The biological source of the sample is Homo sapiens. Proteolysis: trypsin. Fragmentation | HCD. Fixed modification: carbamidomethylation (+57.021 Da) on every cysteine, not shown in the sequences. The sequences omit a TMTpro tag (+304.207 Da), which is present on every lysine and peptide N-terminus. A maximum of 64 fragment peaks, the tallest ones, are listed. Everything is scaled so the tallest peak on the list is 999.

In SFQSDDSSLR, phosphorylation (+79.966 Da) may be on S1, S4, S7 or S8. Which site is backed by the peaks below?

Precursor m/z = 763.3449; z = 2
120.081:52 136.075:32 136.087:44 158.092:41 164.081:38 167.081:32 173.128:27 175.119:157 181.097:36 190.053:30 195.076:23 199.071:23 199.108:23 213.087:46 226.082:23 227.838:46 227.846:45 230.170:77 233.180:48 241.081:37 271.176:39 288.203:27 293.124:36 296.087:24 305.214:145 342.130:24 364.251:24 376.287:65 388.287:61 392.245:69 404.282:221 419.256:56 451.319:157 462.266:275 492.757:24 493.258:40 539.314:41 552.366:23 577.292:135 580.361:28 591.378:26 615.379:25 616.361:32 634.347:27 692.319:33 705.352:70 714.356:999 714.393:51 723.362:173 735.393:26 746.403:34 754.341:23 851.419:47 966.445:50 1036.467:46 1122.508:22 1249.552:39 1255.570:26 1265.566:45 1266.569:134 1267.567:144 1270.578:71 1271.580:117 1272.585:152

S4 carries the modification: SFQS(+79.97)DDSSLR. S4 accounts for b1 at 392.245 and b2 at 539.314, which S1 cannot do. Ion(s) y4 at 462.266, y5 at 577.292 and y6 at 692.319: match for S4, no match for S7. Agreement with y4 at 462.266, y5 at 577.292 and y6 at 692.319 is found for S4 but not for S8.

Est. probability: 99%
Ion assignments:
120.08  immonium F
158.09  y1-NH3
175.12  y1
271.18  y2-NH3
288.20  y2
305.21  intact tag
364.25  a1
392.25  b1
462.27  y4
539.31  b2
577.29  y5
692.32  y6
714.36  precursor-H3PO4++
754.34  precursor-H2O++
851.42  b5-H3PO4
966.45  b6-H3PO4
1036.47  y9-H3PO4